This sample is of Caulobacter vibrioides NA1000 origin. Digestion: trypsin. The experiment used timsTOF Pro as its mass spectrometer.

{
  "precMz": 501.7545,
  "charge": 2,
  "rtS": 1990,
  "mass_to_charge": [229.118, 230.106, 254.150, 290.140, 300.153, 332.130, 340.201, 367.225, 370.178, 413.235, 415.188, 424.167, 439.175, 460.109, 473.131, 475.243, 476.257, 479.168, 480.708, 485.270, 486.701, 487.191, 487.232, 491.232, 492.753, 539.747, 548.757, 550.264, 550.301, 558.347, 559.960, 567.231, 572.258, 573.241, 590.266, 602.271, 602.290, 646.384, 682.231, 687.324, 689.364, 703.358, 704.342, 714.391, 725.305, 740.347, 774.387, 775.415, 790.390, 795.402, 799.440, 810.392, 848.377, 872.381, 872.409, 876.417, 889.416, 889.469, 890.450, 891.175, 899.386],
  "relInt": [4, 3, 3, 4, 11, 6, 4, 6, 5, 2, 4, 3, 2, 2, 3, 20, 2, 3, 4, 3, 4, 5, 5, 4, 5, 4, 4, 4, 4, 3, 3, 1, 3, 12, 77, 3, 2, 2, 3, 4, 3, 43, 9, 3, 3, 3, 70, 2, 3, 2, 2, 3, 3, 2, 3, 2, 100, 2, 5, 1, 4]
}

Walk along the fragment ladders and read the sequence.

The precursor sits at m/z 501.7545 with charge 2+, so the neutral mass is 1001.494 Da.

y series, read from the C-terminus, beginning at water plus a proton (19.018):
y 475.243: +456.225 = residues not identified by this step
y 590.266: +115.023 = D
y 703.358: +113.092 = L/I
y 774.387: +71.029 = A
y 889.416: +115.029 = D
From: last y ion; to: whole peptide (MH+); difference: 113.09 = L/I

b series, read from the N-terminus, beginning at a proton (1.007):
b2 229.118: +228.111 = a gap that fits D + L/I, or E + V, or M + P (order open)
b3 300.153: +71.035 = A
b4 413.235: +113.082 = L/I

So far the sequence reads LDALD[456.225 Da], with masses in place of the unread parts. L stands for leucine or isoleucine, which have the same mass.

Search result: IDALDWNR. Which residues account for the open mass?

456.225 Da is WNR, whose residues add up to 456.223.
Peptide mass: 1001.493 Da (calculated).

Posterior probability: 0.99
Explained peaks: y7 889.42, y4 590.27, y6 774.39, y5 703.36, y3 475.24, y4-NH3 573.24, b3 300.15, precursor-H2O++ 492.75, b2 229.12, y4-H2O 572.26, b7-H2O 810.39, b4 413.24, y7-NH3 872.38